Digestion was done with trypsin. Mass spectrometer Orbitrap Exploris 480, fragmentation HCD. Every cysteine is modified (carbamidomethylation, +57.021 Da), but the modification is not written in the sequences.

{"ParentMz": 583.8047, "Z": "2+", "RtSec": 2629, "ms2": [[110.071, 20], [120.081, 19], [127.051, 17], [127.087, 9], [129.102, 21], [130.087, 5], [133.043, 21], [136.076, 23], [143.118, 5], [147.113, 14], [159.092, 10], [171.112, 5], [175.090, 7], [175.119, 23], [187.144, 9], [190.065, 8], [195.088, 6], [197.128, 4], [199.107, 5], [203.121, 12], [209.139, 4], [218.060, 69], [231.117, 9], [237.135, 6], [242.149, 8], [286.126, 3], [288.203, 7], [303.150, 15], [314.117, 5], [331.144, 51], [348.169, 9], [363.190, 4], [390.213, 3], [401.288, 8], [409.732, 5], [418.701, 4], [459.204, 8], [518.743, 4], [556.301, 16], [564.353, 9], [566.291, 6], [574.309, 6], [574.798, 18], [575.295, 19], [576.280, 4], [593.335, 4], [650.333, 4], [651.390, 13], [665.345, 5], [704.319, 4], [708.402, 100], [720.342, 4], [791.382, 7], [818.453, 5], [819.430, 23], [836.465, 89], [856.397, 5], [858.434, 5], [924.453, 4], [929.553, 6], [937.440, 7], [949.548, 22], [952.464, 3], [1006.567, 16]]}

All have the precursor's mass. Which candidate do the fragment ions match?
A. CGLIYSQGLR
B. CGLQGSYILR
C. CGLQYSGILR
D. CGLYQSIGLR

CGLQGSYILR, candidate B. The b and y ion matches total 7 for A, 12 for B, 10 for C and 7 for D.

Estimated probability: 99%
Fragment assignments:
m/z 133.043: a1
m/z 136.076: imm(Y)
m/z 143.118: internal-GL-28
m/z 171.112: internal-GL
m/z 175.119: y1
m/z 190.065: a2
m/z 218.060: b2
m/z 242.149: internal-LQ
m/z 288.203: y2
m/z 303.150: a3
m/z 331.144: b3
m/z 401.288: y3
m/z 409.732: y7-18^2
m/z 459.204: b4
m/z 564.353: y4
m/z 574.798: precursor-18^2
m/z 575.295: precursor-17^2
m/z 651.390: y5
m/z 708.402: y6
m/z 818.453: y7-18
m/z 819.430: y7-17
m/z 836.465: y7
m/z 949.548: y8
m/z 1006.567: y9